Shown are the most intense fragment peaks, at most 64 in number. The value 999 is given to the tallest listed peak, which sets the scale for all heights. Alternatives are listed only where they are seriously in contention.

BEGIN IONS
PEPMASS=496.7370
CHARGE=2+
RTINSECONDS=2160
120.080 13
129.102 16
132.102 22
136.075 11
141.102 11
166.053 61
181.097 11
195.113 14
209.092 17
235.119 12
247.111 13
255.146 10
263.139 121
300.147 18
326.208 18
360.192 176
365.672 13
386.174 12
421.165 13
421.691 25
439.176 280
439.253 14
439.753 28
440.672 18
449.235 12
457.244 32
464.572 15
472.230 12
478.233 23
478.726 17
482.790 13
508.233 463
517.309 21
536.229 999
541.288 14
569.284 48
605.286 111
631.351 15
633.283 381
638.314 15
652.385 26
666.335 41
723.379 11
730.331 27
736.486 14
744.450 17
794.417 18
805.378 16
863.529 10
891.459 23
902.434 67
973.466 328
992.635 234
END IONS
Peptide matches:
  HPM(ox)GPPPPF, probability 0.99
Modified residues: oxidation on M3 | Formula: C47H65N11O11S | Monoisotopic mass: 991.4586 Da | Error: +0.9 ppm | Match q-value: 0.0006 | Taxon: Homo sapiens | Measured neutral mass: 991.459 Da | Order taken from the database: H1-P2, M3-G4, P8-F9
Peak annotations:
536.229	b5
508.233	a5
633.283	b6
439.176	b4
360.192	y3
263.139	y2
605.286	a6
569.284	b6-CH4SO
666.335	b7-CH4SO
457.244	y4
730.331	b7
195.113	int PP
365.672	b7 2+
120.080	immonium F
421.165	b4-H2O
472.230	b5-CH4SO
235.119	b2

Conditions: The material is from Homo sapiens. Recorded for this sample: strain: C1R.B*07:02; material: B-lymphoblastoid cells; genotype: transfected with HLA-B*07:02; treatment: uninfected; extract: HLA class I peptides immunopurified with W6/32 antibody; fraction: pool 8. Enzyme: none (no digestion step). MS used: Q Exactive.